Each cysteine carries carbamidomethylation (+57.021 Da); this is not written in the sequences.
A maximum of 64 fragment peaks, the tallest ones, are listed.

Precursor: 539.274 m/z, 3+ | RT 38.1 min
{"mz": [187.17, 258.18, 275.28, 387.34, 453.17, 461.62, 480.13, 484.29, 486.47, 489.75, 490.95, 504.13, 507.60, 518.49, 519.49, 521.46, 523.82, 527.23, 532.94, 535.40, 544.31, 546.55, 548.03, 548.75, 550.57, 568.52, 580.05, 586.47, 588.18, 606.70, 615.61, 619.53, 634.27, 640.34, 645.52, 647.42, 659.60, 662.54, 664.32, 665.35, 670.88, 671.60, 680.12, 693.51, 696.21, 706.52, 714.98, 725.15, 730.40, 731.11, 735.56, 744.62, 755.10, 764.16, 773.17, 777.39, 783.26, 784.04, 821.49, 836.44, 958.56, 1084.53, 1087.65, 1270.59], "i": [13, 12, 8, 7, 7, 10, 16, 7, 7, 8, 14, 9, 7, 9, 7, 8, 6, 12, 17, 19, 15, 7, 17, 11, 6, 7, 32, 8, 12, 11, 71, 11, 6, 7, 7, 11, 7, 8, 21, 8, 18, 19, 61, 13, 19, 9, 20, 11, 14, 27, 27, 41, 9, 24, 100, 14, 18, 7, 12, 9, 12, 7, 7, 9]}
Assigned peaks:
y2	275.28
y5	546.55
y6	693.51
y7	821.49
y8	958.56
y8++	480.13
y9	1087.65
y9++	544.31
y10++	580.05
y11++	615.61
y12++	680.12
y13++	744.62
y14++	773.17
b4	387.34
b11++	586.47
b13++	671.60
b7-H2O	640.34
b8-H2O	777.39
b9-H2O++	453.17
b13-H2O++	662.54
b3 or y2-NH3	258.18
y9-H2O++ or b10++	535.40
b14++ or y13-H2O++	735.56
Top hit: AGEEAAEHQFTGIKK (0.99)
Modified residues: none | Elemental formula: C70H110N20O24 | Theoretical neutral mass: 1614.8002 Da | Intensity explained: 53% | Bonds covered: 12 of 14 | From protein: Up-regulated during skeletal muscle growth protein 5 (USMG5, A0A6J0T7P9) | Position in protein: 2-16 | Taxon: Pogona vitticeps | Residues whose order the peaks leave open: G12-I13

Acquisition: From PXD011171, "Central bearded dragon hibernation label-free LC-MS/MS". The sample was obtained from Pogona vitticeps. The digesting enzyme was trypsin. The spectra were recorded on Orbitrap Fusion Lumos. Expect fragment mass errors of up to 0.5 m/z.